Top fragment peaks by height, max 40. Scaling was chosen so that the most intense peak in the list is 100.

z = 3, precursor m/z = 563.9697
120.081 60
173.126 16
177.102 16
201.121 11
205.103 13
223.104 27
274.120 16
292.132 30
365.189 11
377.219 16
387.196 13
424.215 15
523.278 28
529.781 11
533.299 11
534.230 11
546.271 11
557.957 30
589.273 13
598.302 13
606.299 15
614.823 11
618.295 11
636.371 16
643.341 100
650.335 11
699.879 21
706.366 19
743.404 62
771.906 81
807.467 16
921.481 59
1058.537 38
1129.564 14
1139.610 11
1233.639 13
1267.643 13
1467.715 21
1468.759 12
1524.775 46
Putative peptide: FGSIGVAHNGNLVNYK (confidence 0.99)
Mods: none
Calculated mass: 1688.8635 Da
Matched intensity: 71%
Bonds covered: 11 of 15
Observed mass: 1688.887 Da
Residues whose order the peaks leave open: N9-N11, N14-K16
Peaks accounted for: y3 at 424.215 | y4 at 523.278 | y5 at 636.371 | y8 at 921.481 | y9 at 1058.537 | y9²⁺ at 529.781 | y10 at 1129.564 | y11²⁺ at 614.823 | y12²⁺ at 643.341 | y13²⁺ at 699.879 | y14²⁺ at 743.404 | y15²⁺ at 771.906 | b3 at 292.132 | y14-NH3 at 1468.759 | y15-H2O at 1524.775 | b3-H2O at 274.120 | b4-H2O at 387.196 | a2 at 177.102 | parent-H2O³⁺ at 557.957 | imm F at 120.081

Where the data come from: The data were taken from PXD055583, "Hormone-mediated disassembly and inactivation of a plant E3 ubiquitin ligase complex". The specimen is from Arabidopsis thaliana. The study asks how the hormone abscisic acid (ABA) stabilizes its receptor PYL8 by affecting the assembly of CRL4-CDDD E3 ubiquitin ligase complexes and their association with the COP9 signalosome (CSN) in Arabidopsis. Proteomic analysis was used to identify proteins associated with these complexes. The proteins were cleaved with trypsin. Measurements were performed with TripleTOF 5600 as the instrument.